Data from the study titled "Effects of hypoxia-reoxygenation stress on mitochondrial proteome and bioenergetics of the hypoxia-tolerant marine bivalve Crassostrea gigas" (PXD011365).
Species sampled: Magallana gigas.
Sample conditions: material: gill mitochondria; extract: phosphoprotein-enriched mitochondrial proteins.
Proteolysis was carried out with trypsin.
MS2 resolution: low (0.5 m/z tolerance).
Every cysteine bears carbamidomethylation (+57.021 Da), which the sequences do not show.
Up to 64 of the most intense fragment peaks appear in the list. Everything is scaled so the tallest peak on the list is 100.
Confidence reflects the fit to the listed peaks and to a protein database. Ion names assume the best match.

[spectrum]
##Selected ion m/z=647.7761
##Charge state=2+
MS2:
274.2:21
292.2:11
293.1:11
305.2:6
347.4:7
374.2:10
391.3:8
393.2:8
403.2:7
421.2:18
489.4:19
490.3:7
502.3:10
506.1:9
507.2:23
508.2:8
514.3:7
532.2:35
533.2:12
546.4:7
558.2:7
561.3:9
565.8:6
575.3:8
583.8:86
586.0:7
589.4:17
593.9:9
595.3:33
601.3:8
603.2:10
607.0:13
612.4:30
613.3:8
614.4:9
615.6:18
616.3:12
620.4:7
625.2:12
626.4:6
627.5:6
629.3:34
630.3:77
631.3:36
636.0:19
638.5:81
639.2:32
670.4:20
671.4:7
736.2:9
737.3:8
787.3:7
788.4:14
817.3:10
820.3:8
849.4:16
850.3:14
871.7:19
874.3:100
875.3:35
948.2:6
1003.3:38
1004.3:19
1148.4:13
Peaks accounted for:
274.2 → b3-H2O
292.2 → b3
347.4 → y3
393.2 → a4
403.2 → b4-H2O
421.2 → b4
502.3 → y8²⁺
507.2 → y4
508.2 → y4 M+1
583.8 → y9²⁺
603.2 → y10-H2O²⁺
612.4 → y10²⁺
625.2 → b6
638.5 → p-H2O²⁺
670.4 → y5
671.4 → y5 M+1
788.4 → b7
817.3 → y6
874.3 → y7
875.3 → y7 M+1
948.2 → b8
1003.3 → y8
1004.3 → y8 M+1
1148.4 → b10
Proposed peptides: {"AGYEGM(+15.99)YCTVK": 0.99}
Formula: C55H83N13O19S2 | Calculated mass: 1293.5370 Da | Mass error: +0.5 ppm | Precursor neutral mass: 1293.538 Da